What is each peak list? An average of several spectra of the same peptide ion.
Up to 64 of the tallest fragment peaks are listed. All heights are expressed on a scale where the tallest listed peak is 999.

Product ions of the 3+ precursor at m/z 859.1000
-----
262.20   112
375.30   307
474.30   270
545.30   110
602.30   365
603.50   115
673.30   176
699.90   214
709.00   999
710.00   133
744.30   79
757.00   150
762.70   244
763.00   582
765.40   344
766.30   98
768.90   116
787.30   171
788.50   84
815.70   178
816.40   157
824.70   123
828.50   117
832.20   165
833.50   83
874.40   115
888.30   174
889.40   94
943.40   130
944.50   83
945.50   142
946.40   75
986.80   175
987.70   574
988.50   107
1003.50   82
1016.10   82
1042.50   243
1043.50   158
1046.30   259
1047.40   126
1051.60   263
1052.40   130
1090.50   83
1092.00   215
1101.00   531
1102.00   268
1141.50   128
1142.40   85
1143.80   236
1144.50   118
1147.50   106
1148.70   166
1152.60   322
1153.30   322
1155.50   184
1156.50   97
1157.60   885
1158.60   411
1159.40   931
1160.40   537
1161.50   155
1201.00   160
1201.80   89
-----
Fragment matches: y2 +SR 262.20, y3 +I 375.30, y4 +V 474.30, y5 +A 545.30, y6 +G 602.30, y7 +A 673.30, y8 +N 787.30, y9 +S 874.40, y10 +E 1003.50, y11 +S 1090.50, y12 +G 1147.50, y15^2+ +PAT 709.00, y16^2+ +L 765.40, y17^2+ +T 816.40, y23^2+ 1152.60, b8 832.20, b9 +L 945.50, b10 +T 1046.30, b11 +L 1159.40, b20^2+ 987.70, b21^2+ +G 1016.10, b22^2+ +A 1051.60, b23^2+ +V 1101.00, b24^2+ +I 1157.60, b25^2+ +S 1201.00, b11-18 1141.50, b22-18^2+ 1042.50, b23-18^2+ 1092.00, b24-18^2+ 1148.70, b9 iso1 946.40, b10 iso1 1047.40, b11-18 iso1 1142.40, b11 iso1 1160.40
Sequence: SAIPM[Oxidation]GC[Carbamidomethyl]VLTLPATGSESNAGAVISR
Est. probability: 99%
Alternatives: n/a
PTMs: oxidation on M5 and carbamidomethylation on C7
Monoisotopic mass: 2574.2782 Da
Matched intensity: 64%
Cleavages seen: 17 of 25
Source protein: NADPH-dependent aldehyde reductase YqhD (yqhD, Q46856)
Residues: 129-154
Protein's organism: Escherichia coli

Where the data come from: The sample was taken from Escherichia coli. Fragmented by CID. Fragment masses are of low resolution, good to about 0.5 m/z.